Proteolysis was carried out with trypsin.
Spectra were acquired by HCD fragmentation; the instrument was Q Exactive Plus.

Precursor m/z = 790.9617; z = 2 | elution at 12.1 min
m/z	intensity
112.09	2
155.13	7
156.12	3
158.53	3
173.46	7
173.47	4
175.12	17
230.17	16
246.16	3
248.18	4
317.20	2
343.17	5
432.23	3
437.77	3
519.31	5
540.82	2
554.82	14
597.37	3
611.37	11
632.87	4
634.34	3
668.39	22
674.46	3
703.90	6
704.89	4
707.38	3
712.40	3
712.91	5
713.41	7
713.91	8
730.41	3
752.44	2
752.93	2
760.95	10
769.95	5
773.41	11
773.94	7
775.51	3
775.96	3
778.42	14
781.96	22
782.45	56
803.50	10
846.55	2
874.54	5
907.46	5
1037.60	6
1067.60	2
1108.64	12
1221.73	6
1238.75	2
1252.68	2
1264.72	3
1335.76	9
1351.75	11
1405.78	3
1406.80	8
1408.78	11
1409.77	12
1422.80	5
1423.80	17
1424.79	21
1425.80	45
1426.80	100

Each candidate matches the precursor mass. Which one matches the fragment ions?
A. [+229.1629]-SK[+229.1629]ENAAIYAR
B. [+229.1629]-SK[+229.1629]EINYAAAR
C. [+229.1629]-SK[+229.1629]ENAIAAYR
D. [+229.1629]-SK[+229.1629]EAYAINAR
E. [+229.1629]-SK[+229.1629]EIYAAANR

Select D ([+229.1629]-SK[+229.1629]EAYAINAR).

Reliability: 99%
Marked peaks: 112.09 = imm. R-17, 175.12 = y1, 230.17 = intact tag, 246.16 = y2, 317.20 = b1, 343.17 = y3-17, 519.31 = b5^2+, 554.82 = b6^2+, 611.37 = b7^2+, 632.87 = y9^2+, 668.39 = b8^2+, 674.46 = b2, 703.90 = b9^2+, 707.38 = y6, 775.51 = a3, 778.42 = y7, 781.96 = precursor-18^2+, 782.45 = precursor-17^2+, 803.50 = b3, 874.54 = b4, 907.46 = y8, 1037.60 = b5, 1108.64 = b6, 1221.73 = b7, 1264.72 = y9, 1335.76 = b8, 1406.80 = b9